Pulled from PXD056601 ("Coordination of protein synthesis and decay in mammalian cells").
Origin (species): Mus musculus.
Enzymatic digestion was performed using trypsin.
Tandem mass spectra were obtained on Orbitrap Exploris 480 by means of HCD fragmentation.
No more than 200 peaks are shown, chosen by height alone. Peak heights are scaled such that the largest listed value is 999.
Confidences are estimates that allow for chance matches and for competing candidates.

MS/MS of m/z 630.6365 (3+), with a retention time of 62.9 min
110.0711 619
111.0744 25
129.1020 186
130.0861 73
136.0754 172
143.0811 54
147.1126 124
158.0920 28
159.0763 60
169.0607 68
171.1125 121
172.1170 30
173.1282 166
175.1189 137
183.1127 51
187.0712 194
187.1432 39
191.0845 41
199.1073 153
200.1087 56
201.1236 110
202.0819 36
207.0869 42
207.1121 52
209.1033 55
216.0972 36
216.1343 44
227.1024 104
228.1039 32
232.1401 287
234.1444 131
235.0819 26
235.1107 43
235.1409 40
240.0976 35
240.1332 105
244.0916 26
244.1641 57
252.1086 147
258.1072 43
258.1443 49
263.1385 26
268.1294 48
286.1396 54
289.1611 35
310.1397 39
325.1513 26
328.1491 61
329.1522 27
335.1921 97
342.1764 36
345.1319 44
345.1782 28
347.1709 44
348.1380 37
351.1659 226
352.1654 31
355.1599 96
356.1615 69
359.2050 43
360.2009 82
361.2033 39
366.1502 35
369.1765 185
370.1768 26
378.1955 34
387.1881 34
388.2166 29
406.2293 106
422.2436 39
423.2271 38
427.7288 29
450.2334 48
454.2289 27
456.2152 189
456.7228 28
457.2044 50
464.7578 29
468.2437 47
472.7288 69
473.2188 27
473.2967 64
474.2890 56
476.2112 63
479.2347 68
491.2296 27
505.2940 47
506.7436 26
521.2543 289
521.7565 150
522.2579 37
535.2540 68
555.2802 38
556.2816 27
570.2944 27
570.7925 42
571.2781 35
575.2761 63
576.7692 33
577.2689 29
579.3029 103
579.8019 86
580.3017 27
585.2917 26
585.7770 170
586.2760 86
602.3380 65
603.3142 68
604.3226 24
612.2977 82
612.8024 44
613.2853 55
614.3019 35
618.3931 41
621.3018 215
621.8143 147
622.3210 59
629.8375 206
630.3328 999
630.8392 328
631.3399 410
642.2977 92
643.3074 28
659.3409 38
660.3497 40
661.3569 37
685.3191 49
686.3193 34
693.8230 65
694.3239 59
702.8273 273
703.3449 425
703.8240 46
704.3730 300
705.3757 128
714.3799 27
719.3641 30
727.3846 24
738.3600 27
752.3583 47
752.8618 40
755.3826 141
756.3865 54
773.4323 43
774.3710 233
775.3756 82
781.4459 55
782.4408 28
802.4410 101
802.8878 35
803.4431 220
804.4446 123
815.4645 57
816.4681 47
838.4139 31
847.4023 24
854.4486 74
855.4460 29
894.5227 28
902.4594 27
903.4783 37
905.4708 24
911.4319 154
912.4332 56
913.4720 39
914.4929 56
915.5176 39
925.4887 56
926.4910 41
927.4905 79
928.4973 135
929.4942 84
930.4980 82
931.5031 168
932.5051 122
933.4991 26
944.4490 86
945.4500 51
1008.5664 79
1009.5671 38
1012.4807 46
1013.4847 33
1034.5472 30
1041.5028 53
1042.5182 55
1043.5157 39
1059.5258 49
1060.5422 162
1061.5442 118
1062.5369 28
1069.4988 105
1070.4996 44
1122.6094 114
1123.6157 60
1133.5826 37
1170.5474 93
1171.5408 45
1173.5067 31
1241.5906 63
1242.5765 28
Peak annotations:
m/z 110.07: immonium H
m/z 111.07: immonium H iso1
m/z 136.08: immonium Y
m/z 158.09: y1-NH3+
m/z 159.08: a2+
m/z 169.06: b2-H2O+
m/z 173.13: internal VT-CO
m/z 175.12: y1+
m/z 183.11: internal VT-H2O
m/z 187.07: b2+
m/z 201.12: internal VT
m/z 209.10: internal HA
m/z 232.14: y2+
m/z 258.14: a3+
m/z 263.14: internal VY
m/z 268.13: b3-H2O+
m/z 286.14: b3+
m/z 347.17: y3+
m/z 369.18: b4-H2O+
m/z 370.18: b4-H2O+ iso1
m/z 387.19: b4+
m/z 456.22: y8++
m/z 468.24: b5-H2O+
m/z 476.21: y4+
m/z 506.74: y9++
m/z 535.25: y10++
m/z 575.28: y5+
m/z 576.77: y11-H2O++
m/z 577.27: y11-H2O++ iso1
m/z 585.78: y11++
m/z 586.28: y11++ iso1
m/z 612.30: y12-H2O++
m/z 612.80: y12-H2O++ iso1
m/z 621.30: y12++
m/z 685.32: y6-H2O+
m/z 686.32: y6-H2O+ iso1
m/z 693.82: y13-H2O++
m/z 694.32: y13-H2O++ iso1
m/z 702.83: y13++
m/z 752.36: y14++
m/z 752.86: y14++ iso1
m/z 774.37: y7+
m/z 775.38: y7+ iso1
m/z 802.89: y15++
m/z 911.43: y8+
m/z 912.43: y8+ iso1
m/z 945.45: parent++
m/z 1012.48: y9+
m/z 1013.48: y9+ iso1
m/z 1069.50: y10+
m/z 1070.50: y10+ iso1
m/z 1170.55: y11+
m/z 1171.54: y11+ iso1
m/z 1241.59: y12+
Potential peptides:
#1 EGVTVYATGTHAQVEDGR (very high)
PTMs: none; Elemental formula: C79H124N24O30; Error: -2.0 ppm; Intensity explained: 31%; Protein: Pyrroline-5-carboxylate reductase 1, mitochondrial (Pycr1, Q922W5); Position in protein: 130-147; Species: Mus musculus
Probably mixed in: HNNLYLVATSK, 2+, precursor 630.34. Ions: y1+ 147.11, y2+ 234.14, b2+ 252.11, y3+ 335.19, b3+ 366.15, y4+ 406.23, b4+ 479.23, y5+ 505.29, b5+ 642.30, b6+ 755.38, y7+ 781.45, b7+ 854.45, y8+ 894.52, b8+ 925.49, y9+ 1008.57, y10+ 1122.61